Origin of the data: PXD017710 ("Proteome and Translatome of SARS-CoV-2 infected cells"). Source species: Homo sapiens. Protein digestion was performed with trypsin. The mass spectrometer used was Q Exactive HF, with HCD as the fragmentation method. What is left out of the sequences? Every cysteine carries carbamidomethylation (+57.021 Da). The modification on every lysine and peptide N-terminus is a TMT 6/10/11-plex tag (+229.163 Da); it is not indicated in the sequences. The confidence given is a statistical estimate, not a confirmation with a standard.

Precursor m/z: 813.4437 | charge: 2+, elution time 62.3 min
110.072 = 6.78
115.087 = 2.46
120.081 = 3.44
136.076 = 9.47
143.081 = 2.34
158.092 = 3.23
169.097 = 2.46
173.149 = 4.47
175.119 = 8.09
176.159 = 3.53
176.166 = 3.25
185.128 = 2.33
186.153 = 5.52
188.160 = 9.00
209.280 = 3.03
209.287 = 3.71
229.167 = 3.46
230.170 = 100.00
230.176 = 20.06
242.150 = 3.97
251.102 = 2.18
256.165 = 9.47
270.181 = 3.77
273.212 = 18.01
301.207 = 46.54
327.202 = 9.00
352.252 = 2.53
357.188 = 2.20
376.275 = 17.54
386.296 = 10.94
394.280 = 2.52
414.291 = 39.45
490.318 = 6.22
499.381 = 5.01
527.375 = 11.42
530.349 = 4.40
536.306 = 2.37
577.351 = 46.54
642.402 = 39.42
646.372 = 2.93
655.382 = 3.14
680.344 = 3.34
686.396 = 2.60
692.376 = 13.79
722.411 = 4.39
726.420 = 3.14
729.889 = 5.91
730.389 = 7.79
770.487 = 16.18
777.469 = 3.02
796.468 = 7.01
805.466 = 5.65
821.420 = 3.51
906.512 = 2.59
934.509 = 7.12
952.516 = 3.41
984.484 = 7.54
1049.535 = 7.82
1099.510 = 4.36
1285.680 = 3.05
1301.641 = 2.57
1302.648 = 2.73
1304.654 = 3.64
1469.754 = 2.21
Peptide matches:
1) ALIDYEN[Deamidated]SNK, 99%
Chemical formula: C66[13C]8H118N14[15N]2O24
Monoisotopic mass: 1624.8714 Da
Mass error: +0.9 ppm
Bond coverage: 9 of 9
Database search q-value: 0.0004
Protein: Sorting nexin-5 (SNX5, Q9Y5X3)
Protein positions: 315-324
Species: Homo sapiens
Observed mass: 1624.873 Da
Stretches of unproven order: none
Ions assigned: 136.076 [Imm-Y], 230.170 [cleaved tag], 273.212 [a1+], 301.207 [b1+], 376.275 [y1+], 386.296 [a2+], 414.291 [b2+], 490.318 [y2+], 499.381 [a3+], 527.375 [b3+], 577.351 [y3+], 642.402 [b4+], 692.376 [y4+], 777.469 [a5+], 805.466 [b5+], 821.420 [y5+], 906.512 [a6+], 934.509 [b6+], 984.484 [y6+], 1049.535 [b7+], 1099.510 [y7+]